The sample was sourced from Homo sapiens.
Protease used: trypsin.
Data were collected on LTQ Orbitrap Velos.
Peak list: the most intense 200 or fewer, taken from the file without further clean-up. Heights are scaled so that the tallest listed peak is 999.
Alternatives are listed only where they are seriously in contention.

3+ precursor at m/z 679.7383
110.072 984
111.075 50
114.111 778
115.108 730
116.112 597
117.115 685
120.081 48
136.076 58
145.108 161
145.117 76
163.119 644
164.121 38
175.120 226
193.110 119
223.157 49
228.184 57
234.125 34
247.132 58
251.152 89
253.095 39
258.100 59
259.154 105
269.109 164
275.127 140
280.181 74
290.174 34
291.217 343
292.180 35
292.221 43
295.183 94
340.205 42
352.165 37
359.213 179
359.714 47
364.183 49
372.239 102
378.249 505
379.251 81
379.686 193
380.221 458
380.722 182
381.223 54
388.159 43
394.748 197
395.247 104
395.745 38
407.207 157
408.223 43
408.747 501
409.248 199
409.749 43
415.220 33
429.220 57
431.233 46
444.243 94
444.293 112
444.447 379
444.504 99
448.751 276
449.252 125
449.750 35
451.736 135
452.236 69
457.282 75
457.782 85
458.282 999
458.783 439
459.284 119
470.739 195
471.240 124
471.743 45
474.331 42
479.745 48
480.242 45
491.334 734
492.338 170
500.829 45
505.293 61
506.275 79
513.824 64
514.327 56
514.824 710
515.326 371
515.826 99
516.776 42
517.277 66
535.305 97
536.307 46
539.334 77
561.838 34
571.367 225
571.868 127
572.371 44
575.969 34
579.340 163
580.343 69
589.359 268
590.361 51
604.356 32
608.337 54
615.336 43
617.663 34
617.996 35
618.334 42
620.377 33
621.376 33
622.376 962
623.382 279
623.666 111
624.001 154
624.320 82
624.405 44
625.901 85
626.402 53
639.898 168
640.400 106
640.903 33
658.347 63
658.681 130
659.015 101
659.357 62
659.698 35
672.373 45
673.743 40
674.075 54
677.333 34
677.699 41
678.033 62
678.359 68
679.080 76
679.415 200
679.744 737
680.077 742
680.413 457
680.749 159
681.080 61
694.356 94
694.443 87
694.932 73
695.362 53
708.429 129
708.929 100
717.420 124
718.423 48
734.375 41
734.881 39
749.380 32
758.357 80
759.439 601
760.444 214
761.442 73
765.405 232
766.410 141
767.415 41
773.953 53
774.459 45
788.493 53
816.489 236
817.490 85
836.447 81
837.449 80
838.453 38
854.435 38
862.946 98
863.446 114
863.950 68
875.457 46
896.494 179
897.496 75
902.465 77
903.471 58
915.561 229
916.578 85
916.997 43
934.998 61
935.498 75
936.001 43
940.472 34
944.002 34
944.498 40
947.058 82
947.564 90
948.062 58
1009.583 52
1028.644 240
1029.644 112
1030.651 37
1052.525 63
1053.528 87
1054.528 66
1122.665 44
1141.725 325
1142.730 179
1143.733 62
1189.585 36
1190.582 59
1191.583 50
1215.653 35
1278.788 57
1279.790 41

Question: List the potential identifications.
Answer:
1. (+144.10)-GK(+144.10)DQVVILHHMLSK(+144.10) | 0.99

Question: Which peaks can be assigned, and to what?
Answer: 110.072 is imm H, 111.075 is imm H isotope, 114.111 is reporter, 115.108 is reporter, 116.112 is reporter, 117.115 is reporter, 223.157 is int LH-CO, 247.132 is int HH-CO, 251.152 is int LH, 269.109 is int HM, 275.127 is int HH, 291.217 is y(1)+, 292.221 is y(1)+ isotope, 295.183 is b(3)++, 359.213 is b(4)++, 359.714 is b(4)++ isotope, 378.249 is y(2)+, 379.251 is y(2)+ isotope, 380.221 is y(5)++, 380.722 is y(5)++ isotope, 381.223 is y(5)++ 2nd isotope, 408.747 is b(5)++, 409.248 is b(5)++ isotope, 409.749 is b(5)++ 2nd isotope, 448.751 is y(6)++, 449.252 is y(6)++ isotope, 449.750 is y(6)++ 2nd isotope, 458.282 is b(6)++, 458.783 is b(6)++ isotope, 459.284 is b(6)++ 2nd isotope, 474.331 is b(2)+, 491.334 is y(3)+, 492.338 is y(3)+ isotope, 505.293 is y(7)++, 514.824 is b(7)++, 515.326 is b(7)++ isotope, 515.826 is b(7)++ 2nd isotope, 561.838 is y(8)++, 571.367 is b(8)++, 571.868 is b(8)++ isotope, 572.371 is b(8)++ 2nd isotope, 589.359 is b(3)+, 590.361 is b(3)+ isotope, 622.376 is y(4)+, 623.382 is y(4)+ isotope, 639.898 is b(9)++, 640.400 is b(9)++ isotope, 640.903 is b(9)++ 2nd isotope, 673.743 is precursor-H2O+++, 674.075 is precursor-H2O+++ isotope, 679.744 is precursor+++, 680.077 is precursor+++ isotope, 680.413 is precursor+++ 2nd isotope, 680.749 is precursor+++ 3rd isotope, 708.429 is b(10)++, 708.929 is b(10)++ isotope, 717.420 is b(4)+, 718.423 is b(4)+ isotope, 759.439 is y(5)+, 760.444 is y(5)+ isotope, 761.442 is y(5)+ 2nd isotope, 773.953 is b(11)++, 774.459 is b(11)++ isotope, 788.493 is a(5)+, 816.489 is b(5)+, 817.490 is b(5)+ isotope, 896.494 is y(6)+, 897.496 is y(6)+ isotope, 915.561 is b(6)+, 1009.583 is y(7)+, 1028.644 is b(7)+, 1029.644 is b(7)+ isotope, 1030.651 is b(7)+ 2nd isotope, 1122.665 is y(8)+, 1141.725 is b(8)+, 1142.730 is b(8)+ isotope, 1143.733 is b(8)+ 2nd isotope, 1278.788 is b(9)+, 1279.790 is b(9)+ isotope

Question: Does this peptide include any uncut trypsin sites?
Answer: The enzyme failed to cut after K2, giving a count of 1.

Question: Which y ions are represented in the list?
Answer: y1, y2, y3, y4, y5, y6, y7 and y8.

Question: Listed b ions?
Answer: b2, b3, b4, b5, b6, b7, b8, b9, b10 and b11.

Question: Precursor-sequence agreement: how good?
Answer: Calculated m/z 679.7383 implies an error of 0.0 ppm.